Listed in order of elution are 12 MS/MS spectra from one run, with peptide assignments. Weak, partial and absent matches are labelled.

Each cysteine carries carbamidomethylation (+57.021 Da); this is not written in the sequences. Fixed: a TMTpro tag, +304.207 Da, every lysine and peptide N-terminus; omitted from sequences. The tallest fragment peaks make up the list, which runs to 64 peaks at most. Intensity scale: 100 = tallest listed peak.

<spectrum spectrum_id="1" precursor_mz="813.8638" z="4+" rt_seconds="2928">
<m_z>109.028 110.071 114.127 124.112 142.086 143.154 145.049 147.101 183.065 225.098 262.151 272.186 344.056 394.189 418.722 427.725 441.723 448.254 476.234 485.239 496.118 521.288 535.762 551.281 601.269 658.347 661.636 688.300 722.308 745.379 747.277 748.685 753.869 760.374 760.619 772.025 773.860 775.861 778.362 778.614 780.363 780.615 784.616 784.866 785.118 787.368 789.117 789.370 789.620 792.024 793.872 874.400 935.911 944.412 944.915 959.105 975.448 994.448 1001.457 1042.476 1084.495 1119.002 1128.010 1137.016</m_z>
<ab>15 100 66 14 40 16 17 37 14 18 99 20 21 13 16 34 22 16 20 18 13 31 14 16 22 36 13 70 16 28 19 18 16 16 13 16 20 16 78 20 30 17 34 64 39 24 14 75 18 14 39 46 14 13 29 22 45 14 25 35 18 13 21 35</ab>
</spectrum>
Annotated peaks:
* 262.151 = y(2)
* 601.269 = y(5)
* 688.300 = y(6)
* 787.368 = y(7)
* 394.189 = y(7)++
* 874.400 = y(8)
* 975.448 = y(9)
* 944.412 = y(16)++
* 521.288 = b(2)
* 658.347 = b(3)
* 745.379 = b(4)
* 441.723 = b(5)++
* 485.239 = b(6)++
* 535.762 = b(7)++
* 1042.476 = y(18)-H3PO4++
* 476.234 = b(6)-H2O++
* 789.117 = precursor-H3PO4++++
* 110.071 = imm. H
* 789.370 = precursor-H3PO4++++ isotope
* 789.620 = precursor-H3PO4++++ 2nd isotope
* 944.915 = y(16)++ isotope
Peptide: SEHSHSTT(ph)LPRDY(ph)STLTSVSSHDSR via the M+1 peak (0.50); alternatively SEHSHSTTLPRDY(ph)S(ph)TLTSVSSHDSR via the M+1 peak (0.15); alternatively SEHSHSTTLPRDY(ph)ST(ph)LTSVSSHDSR via the M+1 peak (0.10); alternatively SEHSHST(ph)TLPRDY(ph)STLTSVSSHDSR via the M+1 peak (0.05)
The doubt is over which residue is modified.

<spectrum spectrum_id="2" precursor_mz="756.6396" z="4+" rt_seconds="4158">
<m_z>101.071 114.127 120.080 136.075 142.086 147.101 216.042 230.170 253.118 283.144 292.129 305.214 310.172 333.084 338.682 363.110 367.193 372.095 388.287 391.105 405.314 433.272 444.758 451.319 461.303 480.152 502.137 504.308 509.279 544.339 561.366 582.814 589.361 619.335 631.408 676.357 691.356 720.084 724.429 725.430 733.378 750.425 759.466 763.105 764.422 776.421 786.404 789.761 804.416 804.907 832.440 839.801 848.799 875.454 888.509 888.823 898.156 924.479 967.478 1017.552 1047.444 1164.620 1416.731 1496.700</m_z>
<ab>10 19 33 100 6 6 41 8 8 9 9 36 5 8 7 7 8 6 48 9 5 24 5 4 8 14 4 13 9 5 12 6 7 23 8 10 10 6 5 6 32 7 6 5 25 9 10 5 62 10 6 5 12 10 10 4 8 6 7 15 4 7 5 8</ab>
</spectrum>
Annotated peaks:
* 333.084 = y(2)
* 480.152 = y(3)
* 1496.700 = y(9)
* 433.272 = b(1)
* 504.308 = b(2)
* 619.335 = b(3)
* 676.357 = b(4)
* 733.378 = b(5)
* 804.416 = b(6)
* 967.478 = b(7)
* 764.422 = b(9)++
* 720.084 = b(12)+++
* 848.799 = b(15)+++
* 786.404 = b(6)-H2O
* 776.421 = a(6)
* 292.129 = int(YQ)
* 363.110 = int(FY(ph)-CO)
* 391.105 = int(FY(ph))
* 561.366 = int(QK)
* 631.408 = int(KPT)
* 724.429 = int(YQK)
* 759.466 = int(QKPT)
* 888.509 = int(PTKQE)
* 1017.552 = int(PTKQEE)
* 101.071 = imm. Q
* 120.080 = imm. F
* 136.075 = imm. Y
* 216.042 = imm. Y(ph)
* 305.214 = tag ion
Peptide: QAN(deam)GGAYQKPTKQEEFY(ph)A (0.40)

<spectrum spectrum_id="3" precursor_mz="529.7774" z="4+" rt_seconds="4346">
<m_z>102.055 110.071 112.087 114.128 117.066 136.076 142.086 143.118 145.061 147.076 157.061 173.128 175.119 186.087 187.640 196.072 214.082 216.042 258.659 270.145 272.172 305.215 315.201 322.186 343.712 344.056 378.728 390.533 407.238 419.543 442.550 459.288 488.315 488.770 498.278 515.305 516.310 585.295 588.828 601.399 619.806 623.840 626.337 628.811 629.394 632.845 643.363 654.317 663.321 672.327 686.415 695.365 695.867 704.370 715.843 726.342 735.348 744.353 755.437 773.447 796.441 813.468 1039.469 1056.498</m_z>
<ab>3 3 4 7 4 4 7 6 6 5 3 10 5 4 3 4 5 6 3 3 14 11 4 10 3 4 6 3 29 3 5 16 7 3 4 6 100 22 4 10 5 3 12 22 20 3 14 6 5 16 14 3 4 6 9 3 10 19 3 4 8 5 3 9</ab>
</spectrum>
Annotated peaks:
* 175.119 = y(1)
* 272.172 = y(2)
* 515.305 = y(4)
* 643.363 = y(6)
* 322.186 = y(6)++
* 378.728 = y(7)++
* 813.468 = y(8)
* 407.238 = y(8)++
* 1056.498 = y(9)
* 585.295 = y(10)++
* 390.533 = y(10)+++
* 628.811 = y(11)++
* 419.543 = y(11)+++
* 672.327 = y(12)++
* 715.843 = y(13)++
* 744.353 = y(14)++
* 459.288 = b(2)
* 516.310 = b(3)
* 629.394 = b(4)
* 686.415 = b(5)
* 773.447 = b(6)
* 498.278 = y(4)-NH3
* 626.337 = y(6)-NH3
* 796.441 = y(8)-NH3
* 1039.469 = y(9)-NH3
* 619.806 = y(11)-H2O++
* 663.321 = y(12)-H2O++
* 735.348 = y(14)-H2O++
* 755.437 = b(6)-H2O
* 488.315 = a(3)
* 601.399 = a(4)
* 117.066 = int(GS-CO)
* 145.061 = int(GS)
* 112.087 = imm. R-NH3
* 136.076 = imm. Y
* 216.042 = imm. Y(ph)
* 305.215 = tag ion
Peptide: PGGLGSSSLY(ph)GLGASRPR (0.98)

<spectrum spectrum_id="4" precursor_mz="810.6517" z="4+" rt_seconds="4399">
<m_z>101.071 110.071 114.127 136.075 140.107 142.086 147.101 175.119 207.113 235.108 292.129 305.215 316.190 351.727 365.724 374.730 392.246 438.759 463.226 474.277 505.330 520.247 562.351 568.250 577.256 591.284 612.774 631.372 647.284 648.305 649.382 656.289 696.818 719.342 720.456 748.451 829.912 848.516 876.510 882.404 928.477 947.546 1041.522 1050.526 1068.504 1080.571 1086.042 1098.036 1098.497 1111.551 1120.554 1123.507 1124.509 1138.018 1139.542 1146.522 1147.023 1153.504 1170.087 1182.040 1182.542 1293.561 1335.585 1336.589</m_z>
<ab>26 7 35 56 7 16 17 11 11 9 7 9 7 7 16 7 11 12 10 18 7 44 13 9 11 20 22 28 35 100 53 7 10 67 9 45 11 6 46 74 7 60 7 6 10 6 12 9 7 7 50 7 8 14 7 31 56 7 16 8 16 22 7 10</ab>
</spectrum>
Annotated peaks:
* 175.119 = y(1)
* 463.226 = y(5)
* 520.247 = y(6)
* 591.284 = y(7)
* 648.305 = y(8)
* 719.342 = y(9)
* 882.404 = y(10)
* 1068.504 = y(12)
* 1139.542 = y(13)
* 1146.522 = y(24)++
* 1182.040 = y(25)++
* 392.246 = b(1)
* 505.330 = b(2)
* 562.351 = b(3)
* 649.382 = b(4)
* 748.451 = b(5)
* 876.510 = b(6)
* 947.546 = b(7)
* 829.912 = b(13)++
* 1050.526 = b(18)++
* 1086.042 = b(19)++
* 1138.018 = y(24)-NH3++
* 631.372 = b(4)-H2O
* 1041.522 = b(18)-H2O++
* 1120.554 = b(20)-H2O++
* 1170.087 = b(21)-H2O++
* 720.456 = a(5)
* 848.516 = a(6)
* 207.113 = int(YA-CO)
* 235.108 = int(YA)
* 292.129 = int(YAG)
* 101.071 = imm. Q
* 136.075 = imm. Y
* 305.215 = tag ion
* 1147.023 = y(24)++ isotope
* 1182.542 = y(25)++ isotope
Peptide: SLGSVQAPSY(ph)GARPVSSAASVYAGAGGSGSR via the M+1 peak (0.85); alternatively SLGSVQAPS(ph)YGARPVSSAASVYAGAGGSGSR via the M+1 peak (0.05)
The doubt is over which residue is modified.

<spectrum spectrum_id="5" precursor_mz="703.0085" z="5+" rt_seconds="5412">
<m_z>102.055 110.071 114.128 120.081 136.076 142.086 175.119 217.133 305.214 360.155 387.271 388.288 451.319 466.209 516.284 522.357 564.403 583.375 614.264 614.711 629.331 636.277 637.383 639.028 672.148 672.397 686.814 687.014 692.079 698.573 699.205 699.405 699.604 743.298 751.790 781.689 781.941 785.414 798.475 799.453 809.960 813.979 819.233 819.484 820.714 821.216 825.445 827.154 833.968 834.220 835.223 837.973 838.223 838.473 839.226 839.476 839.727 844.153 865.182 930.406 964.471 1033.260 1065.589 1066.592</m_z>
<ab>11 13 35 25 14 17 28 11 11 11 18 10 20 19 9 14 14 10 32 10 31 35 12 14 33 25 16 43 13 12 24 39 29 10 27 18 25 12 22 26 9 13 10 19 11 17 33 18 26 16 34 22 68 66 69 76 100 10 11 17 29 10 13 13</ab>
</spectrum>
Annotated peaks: -
Peptide: unknown

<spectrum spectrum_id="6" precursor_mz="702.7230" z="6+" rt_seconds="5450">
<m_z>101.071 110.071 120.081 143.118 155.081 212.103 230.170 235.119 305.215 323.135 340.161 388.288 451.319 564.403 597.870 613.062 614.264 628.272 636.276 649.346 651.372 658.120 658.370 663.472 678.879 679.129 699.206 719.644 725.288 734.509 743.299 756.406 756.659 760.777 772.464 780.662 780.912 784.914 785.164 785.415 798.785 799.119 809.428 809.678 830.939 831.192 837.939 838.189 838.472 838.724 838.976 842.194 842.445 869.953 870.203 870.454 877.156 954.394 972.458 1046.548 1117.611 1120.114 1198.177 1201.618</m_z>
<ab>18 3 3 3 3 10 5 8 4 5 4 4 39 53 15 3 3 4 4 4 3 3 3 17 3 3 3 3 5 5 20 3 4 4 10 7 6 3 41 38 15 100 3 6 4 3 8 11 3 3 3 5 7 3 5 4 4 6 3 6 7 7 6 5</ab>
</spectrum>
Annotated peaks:
* 451.319 = y(1)
* 564.403 = y(2)
* 663.472 = y(3)
* 734.509 = y(4)
* 649.346 = b(3)
* 597.870 = b(5)++
* 613.062 = b(8)+++
* 760.777 = b(11)+++
* 1198.177 = b(12)++
* 799.119 = b(12)+++
* 877.156 = b(14)+++
* 1046.548 = b(18)+++
* 212.103 = int(PN)
* 235.119 = int(PH)
* 340.161 = int(PNQ)
* 628.272 = int(PHTYE)
* 743.299 = int(PHTYED)
* 101.071 = imm. Q
* 110.071 = imm. H
* 305.215 = tag ion
Peptide: SEQLKPLKTY(ph)VDPHTYEDPNQAVLK via the M+1 peak (0.75); alternatively SEQLKPLKTYVDPHTY(ph)EDPNQAVLK via the M+1 peak (0.10)
The doubt is over which residue is modified.

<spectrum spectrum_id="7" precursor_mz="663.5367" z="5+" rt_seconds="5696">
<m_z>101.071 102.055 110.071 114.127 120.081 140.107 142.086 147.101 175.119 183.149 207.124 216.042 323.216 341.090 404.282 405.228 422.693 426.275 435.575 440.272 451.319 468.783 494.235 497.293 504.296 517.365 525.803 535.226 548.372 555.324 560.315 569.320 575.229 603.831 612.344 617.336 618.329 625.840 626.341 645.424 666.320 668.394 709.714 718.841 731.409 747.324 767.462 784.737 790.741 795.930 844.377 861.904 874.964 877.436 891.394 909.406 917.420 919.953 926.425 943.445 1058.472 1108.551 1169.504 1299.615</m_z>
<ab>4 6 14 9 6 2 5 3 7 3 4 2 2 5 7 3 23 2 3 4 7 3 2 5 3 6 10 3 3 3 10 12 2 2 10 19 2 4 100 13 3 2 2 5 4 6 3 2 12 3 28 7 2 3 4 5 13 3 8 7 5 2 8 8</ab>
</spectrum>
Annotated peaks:
* 175.119 = y(1)
* 405.228 = y(3)
* 504.296 = y(4)
* 747.324 = y(5)
* 844.377 = y(6)
* 422.693 = y(6)++
* 943.445 = y(7)
* 1058.472 = y(8)
* 1299.615 = y(10)
* 718.841 = y(11)++
* 861.904 = y(14)++
* 926.425 = y(15)++
* 404.282 = b(1)
* 517.365 = b(2)
* 645.424 = b(3)
* 440.272 = b(5)++
* 468.783 = b(6)++
* 497.293 = b(7)++
* 525.803 = b(8)++
* 569.320 = b(9)++
* 626.341 = b(10)++
* 731.409 = b(12)++
* 795.930 = b(13)++
* 874.964 = b(15)++
* 709.714 = b(18)+++
* 790.741 = b(20)+++
* 1169.504 = y(9)-NH3
* 917.420 = y(15)-H2O++
* 560.315 = b(9)-H2O++
* 617.336 = b(10)-H2O++
* 341.090 = int(PY(ph))
* 494.235 = int(HLQD)
* 101.071 = imm. Q
* 102.055 = imm. E
* 110.071 = imm. H
* 216.042 = imm. Y(ph)
Peptide: VIQPHGGGSNPLEGTQHLQDVPY(ph)VMVR via the M+1 peak (0.99)

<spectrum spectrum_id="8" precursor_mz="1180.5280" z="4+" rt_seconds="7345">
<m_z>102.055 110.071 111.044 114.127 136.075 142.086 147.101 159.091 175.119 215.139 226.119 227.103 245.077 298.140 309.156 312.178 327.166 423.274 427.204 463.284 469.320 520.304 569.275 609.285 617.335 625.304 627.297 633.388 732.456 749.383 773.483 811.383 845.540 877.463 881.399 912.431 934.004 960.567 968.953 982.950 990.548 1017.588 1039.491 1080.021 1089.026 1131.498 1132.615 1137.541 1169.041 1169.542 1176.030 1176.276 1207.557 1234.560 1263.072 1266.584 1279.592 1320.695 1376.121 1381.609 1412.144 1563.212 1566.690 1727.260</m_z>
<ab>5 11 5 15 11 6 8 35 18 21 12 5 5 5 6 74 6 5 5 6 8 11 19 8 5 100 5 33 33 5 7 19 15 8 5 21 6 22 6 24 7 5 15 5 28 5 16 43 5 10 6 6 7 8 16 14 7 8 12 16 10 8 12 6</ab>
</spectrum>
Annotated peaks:
* 175.119 = y(1)
* 312.178 = y(2)
* 427.204 = y(3)
* 625.304 = y(5)
* 811.383 = y(6)
* 912.431 = y(7)
* 1137.541 = y(9)
* 569.275 = y(9)++
* 1266.584 = y(10)
* 1381.609 = y(11)
* 1566.690 = y(13)
* 463.284 = b(2)
* 520.304 = b(3)
* 633.388 = b(4)
* 732.456 = b(5)
* 845.540 = b(6)
* 960.567 = b(7)
* 1017.588 = b(8)
* 1132.615 = b(9)
* 1320.695 = b(11)
* 982.950 = b(15)++
* 1039.491 = b(16)++
* 1089.026 = b(17)++
* 1169.041 = b(18)++
* 1234.560 = b(19)++
* 1263.072 = b(20)++
* 1376.121 = b(22)++
* 1080.021 = b(17)-H2O++
* 1176.030 = precursor-NH3++++
* 226.119 = int(PQ)
* 227.103 = int(PE)
* 245.077 = int(DE)
* 298.140 = int(PEA)
* 309.156 = int(PQT-H2O)
* 327.166 = int(PQT)
* 102.055 = imm. E
* 110.071 = imm. H
* 136.075 = imm. Y
* 159.091 = imm. W
* 1169.542 = b(18)++ isotope
* 1176.276 = precursor-NH3++++ isotope
Peptide: GTGLVLDGDTSYTY(ph)HLVCMGPEASGWGQDEPQTWPTDHR via the M+1 peak (0.60); alternatively GTGLVLDGDTSY(ph)TYHLVCMGPEASGWGQDEPQTWPTDHR via the M+1 peak (0.40)
The doubt is over which residue is modified.

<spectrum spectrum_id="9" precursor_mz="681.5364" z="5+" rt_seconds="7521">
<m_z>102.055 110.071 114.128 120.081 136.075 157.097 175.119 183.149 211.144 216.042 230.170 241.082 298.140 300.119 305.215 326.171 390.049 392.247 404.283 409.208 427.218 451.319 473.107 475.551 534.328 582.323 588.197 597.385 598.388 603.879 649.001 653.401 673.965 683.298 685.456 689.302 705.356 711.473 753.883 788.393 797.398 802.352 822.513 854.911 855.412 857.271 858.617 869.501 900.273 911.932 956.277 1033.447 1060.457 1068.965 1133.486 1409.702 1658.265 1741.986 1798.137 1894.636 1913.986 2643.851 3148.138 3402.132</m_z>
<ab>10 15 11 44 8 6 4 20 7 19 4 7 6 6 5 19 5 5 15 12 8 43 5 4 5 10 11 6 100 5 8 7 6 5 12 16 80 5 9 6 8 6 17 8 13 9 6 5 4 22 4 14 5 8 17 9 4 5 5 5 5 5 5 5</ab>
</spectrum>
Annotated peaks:
* 451.319 = y(1)
* 598.388 = y(2)
* 711.473 = y(3)
* 404.283 = b(1)
* 685.456 = b(4)
* 822.513 = b(5)
* 582.323 = b(8)++
* 1409.702 = b(10)
* 705.356 = b(10)++
* 753.883 = b(11)++
* 797.398 = b(12)++
* 854.911 = b(13)++
* 911.932 = b(14)++
* 1033.447 = b(15)++
* 1068.965 = b(16)++
* 1133.486 = b(17)++
* 788.393 = b(12)-H2O++
* 1060.457 = b(16)-NH3++
* 183.149 = int(PL-CO)
* 211.144 = int(PL)
* 298.140 = int(AEP)
* 300.119 = int(DPS)
* 326.171 = int(PID)
* 427.218 = int(PIDT)
* 473.107 = int(DNY(ph))
* 588.197 = int(PEDMD)
* 102.055 = imm. E
* 110.071 = imm. H
* 120.081 = imm. F
* 136.075 = imm. Y
* 216.042 = imm. Y(ph)
* 305.215 = tag ion
* 855.412 = b(13)++ isotope
Peptide: VPLAHPEDMDPSDNY(ph)AEPIDTIFK via the M+1 peak (0.99)

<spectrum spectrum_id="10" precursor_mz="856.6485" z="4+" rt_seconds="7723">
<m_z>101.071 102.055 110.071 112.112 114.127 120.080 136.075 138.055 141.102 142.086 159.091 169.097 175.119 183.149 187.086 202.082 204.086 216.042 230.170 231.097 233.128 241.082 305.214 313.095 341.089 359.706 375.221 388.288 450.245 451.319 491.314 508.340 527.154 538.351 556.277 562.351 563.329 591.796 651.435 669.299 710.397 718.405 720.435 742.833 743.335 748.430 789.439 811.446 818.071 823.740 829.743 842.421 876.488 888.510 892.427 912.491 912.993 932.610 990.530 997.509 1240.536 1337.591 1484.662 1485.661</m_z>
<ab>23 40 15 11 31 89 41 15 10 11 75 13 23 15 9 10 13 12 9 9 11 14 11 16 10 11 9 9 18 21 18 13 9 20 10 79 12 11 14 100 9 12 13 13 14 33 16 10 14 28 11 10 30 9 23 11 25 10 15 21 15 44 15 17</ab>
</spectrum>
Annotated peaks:
* 175.119 = y(1)
* 450.245 = y(3)
* 563.329 = y(4)
* 710.397 = y(5)
* 811.446 = y(6)
* 997.509 = y(8)
* 1240.536 = y(9)
* 1337.591 = y(10)
* 669.299 = y(10)++
* 1484.662 = y(11)
* 742.833 = y(11)++
* 491.314 = b(2)
* 562.351 = b(3)
* 748.430 = b(4)
* 876.488 = b(5)
* 990.530 = b(6)
* 720.435 = a(4)
* 202.082 = int(NS)
* 231.097 = int(ET)
* 313.095 = int(PY(ph)-CO)
* 341.089 = int(PY(ph))
* 527.154 = int(PY(ph)GE)
* 101.071 = imm. Q
* 102.055 = imm. E
* 120.080 = imm. F
* 136.075 = imm. Y
* 159.091 = imm. W
* 216.042 = imm. Y(ph)
* 305.214 = tag ion
* 743.335 = y(11)++ isotope
* 1485.661 = y(11) isotope
Peptide: SVAWQNSNEENSSSIFPY(ph)GETFLFQR via the M+2 peak (0.90)

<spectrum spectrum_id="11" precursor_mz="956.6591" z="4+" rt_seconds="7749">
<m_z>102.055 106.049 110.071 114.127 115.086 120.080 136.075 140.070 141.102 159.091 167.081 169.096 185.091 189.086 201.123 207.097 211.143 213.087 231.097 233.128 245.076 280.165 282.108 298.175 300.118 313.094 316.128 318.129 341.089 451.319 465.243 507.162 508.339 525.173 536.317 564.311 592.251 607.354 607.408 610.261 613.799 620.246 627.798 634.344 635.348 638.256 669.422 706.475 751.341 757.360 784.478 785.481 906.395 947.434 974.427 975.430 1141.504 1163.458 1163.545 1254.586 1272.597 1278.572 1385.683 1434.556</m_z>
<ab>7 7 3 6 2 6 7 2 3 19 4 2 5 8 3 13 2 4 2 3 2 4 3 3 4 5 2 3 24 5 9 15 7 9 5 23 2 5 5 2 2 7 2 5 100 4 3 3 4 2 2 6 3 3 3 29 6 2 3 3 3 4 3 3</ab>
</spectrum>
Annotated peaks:
* 106.049 = y(1)
* 207.097 = y(2)
* 465.243 = b(1)
* 564.311 = b(2)
* 635.348 = b(3)
* 975.430 = b(5)
* 1272.597 = b(8)
* 1385.683 = b(9)
* 189.086 = y(2)-H2O
* 318.129 = y(3)-H2O
* 906.395 = y(8)-H3PO4
* 1163.545 = y(10)-H3PO4
* 1278.572 = y(11)-H3PO4
* 1141.504 = b(7)-H2O
* 1254.586 = b(8)-H2O
* 536.317 = a(2)
* 607.354 = a(3)
* 947.434 = a(5)
* 141.102 = int(AP-CO)
* 167.081 = int(PS-H2O)
* 169.096 = int(AP)
* 185.091 = int(PS)
* 201.123 = int(SL)
* 213.087 = int(ET-H2O)
* 231.097 = int(ET)
* 245.076 = int(ED)
* 280.165 = int(PSL-H2O)
* 298.175 = int(PSL)
* 313.094 = int(PY(ph)-CO)
* 316.128 = int(WE)
* 341.089 = int(PY(ph))
* 525.173 = int(PY(ph)PS)
* 638.256 = int(PY(ph)PSL)
* 751.341 = int(PY(ph)PSLL)
* 102.055 = imm. E
* 120.080 = imm. F
* 136.075 = imm. Y
* 159.091 = imm. W
Peptide: CVAPY(ph)PSLLSSEDNADDEVDTRPAS(ph)FWETS via the M+1 peak (0.45); alternatively CVAPY(ph)PSLLSSEDNADDEVDT(ph)RPASFWETS via the M+1 peak (0.35)
The doubt is over which residue is modified.

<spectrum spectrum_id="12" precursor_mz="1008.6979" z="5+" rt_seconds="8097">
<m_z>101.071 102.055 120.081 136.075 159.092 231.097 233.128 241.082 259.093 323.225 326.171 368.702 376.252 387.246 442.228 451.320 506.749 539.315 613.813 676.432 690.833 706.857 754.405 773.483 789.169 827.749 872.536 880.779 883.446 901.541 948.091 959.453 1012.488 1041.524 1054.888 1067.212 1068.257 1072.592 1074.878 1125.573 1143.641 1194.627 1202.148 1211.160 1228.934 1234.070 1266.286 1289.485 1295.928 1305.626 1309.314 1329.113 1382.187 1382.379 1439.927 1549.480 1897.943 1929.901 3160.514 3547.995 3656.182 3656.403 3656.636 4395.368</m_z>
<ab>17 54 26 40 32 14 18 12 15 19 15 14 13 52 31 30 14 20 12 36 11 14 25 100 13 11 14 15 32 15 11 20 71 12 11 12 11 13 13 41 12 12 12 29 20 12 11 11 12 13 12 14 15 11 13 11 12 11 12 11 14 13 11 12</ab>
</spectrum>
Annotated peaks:
* 451.320 = y(1)
* 773.483 = b(4)
* 901.541 = b(5)
* 101.071 = imm. Q
* 102.055 = imm. E
* 136.075 = imm. Y
Peptide: VLQQQGSQERSPGLMSEDSNLHY(ph)ADIQVCSRPHAREVK via the M+1 peak (0.30); alternatively VLQQQGS(ph)QERSPGLMSEDSN(deam)LHYADIQVCSRPHAREVK (0.15)

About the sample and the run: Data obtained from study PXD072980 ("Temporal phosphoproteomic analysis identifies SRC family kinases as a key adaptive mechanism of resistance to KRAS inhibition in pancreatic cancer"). The sample under study is from Homo sapiens. The study asks how KRAS-mutant pancreatic cancer cells adapt to (K)RAS inhibitors, using temporal phosphotyrosine profiling after treatment of cell lines and patient-derived models. Treatment time points are multiplexed with TMT, so each run holds several conditions of one model. Sample details: strain: Panc 04.03; material: pancreatic cancer cells. Protease: trypsin. Instrument = Orbitrap Exploris 480; fragmentation = HCD.